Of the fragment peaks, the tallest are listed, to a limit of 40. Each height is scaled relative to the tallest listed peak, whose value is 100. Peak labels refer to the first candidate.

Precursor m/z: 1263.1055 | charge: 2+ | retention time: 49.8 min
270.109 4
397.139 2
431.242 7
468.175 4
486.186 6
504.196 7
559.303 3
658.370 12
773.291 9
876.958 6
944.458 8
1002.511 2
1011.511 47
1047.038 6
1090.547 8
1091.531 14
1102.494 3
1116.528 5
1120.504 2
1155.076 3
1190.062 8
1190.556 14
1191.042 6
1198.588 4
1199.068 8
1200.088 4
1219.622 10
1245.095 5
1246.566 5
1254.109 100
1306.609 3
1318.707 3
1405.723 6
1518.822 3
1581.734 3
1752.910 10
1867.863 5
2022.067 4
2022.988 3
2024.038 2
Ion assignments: 270.109 is internal-PGD; 431.242 is y3; 486.186 is b5-H2O; 504.196 is b5; 559.303 is y4; 658.370 is y5; 773.291 is b8; 876.958 is y15²⁺; 944.458 is y8; 1002.511 is y18-H2O²⁺; 1011.511 is y18²⁺; 1047.038 is y19²⁺; 1090.547 is y20²⁺; 1091.531 is y9; 1116.528 is b21²⁺; 1155.076 is y21²⁺; 1190.062 is b22²⁺; 1190.556 is b22²⁺ M+1; 1198.588 is y22²⁺; 1219.622 is y10; 1254.109 is parent-H2O²⁺; 1318.707 is y11; 1405.723 is y12; 1518.822 is y13; 1581.734 is b15; 1752.910 is y15; 1867.863 is b18
Candidates, best first:
1. ESESAPGDFSLSVKFGNDVQHFK	confident
Modifications: none | Formula: C112H165N29O38 | Precursor error: +3.7 ppm | Share of listed intensity explained: 86% | Cleavages seen: 17 of 22 | Protein match: Growth factor receptor-bound protein 2 (GRB2, P62993) | Location: 87-109 | Protein's organism: Homo sapiens | Measured neutral mass: 2524.196 Da | Stretches of unproven order: P6-D8, F9-S10, G16-D18

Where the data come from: The sample was sourced from Homo sapiens. The proteins underwent trypsin digestion. Fragmentation mode: HCD.